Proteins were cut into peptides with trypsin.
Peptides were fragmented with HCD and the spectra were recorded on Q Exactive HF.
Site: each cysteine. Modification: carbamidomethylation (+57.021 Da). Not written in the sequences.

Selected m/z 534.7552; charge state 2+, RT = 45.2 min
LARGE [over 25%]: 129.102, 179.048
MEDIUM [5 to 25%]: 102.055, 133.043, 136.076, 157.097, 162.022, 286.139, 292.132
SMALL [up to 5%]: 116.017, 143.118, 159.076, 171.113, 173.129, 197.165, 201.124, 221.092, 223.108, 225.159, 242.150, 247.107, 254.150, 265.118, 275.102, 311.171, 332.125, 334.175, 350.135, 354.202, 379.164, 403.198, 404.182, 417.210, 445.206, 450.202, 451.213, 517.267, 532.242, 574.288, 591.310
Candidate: GVEYGLASLC
Certainty: 99%
Not ruled out: none
Molecular formula: C46H73N11O16S
Share of listed intensity explained: 80%
Cleavages seen: 6 of 9
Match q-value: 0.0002
Precursor neutral mass: 1067.496 Da
Specificity: one end was not made by the enzyme
Order not shown by the fragments: G1-V2, Y4-L6
Annotation:
y1 179.05
a2 129.10
b2 157.10
y2 292.13
Imm-C(cam) 133.04
b3 286.14
Imm-E 102.06
Imm-Y 136.08
int SL-CO 173.13
y3 379.16
int GL 171.11
int YGL 334.18
y4 450.20
int YG 221.09
int EYG 350.14
int SL 201.12
int GLA 242.15
int AS 159.08
int EYG-H2O 332.13
int GL-CO 143.12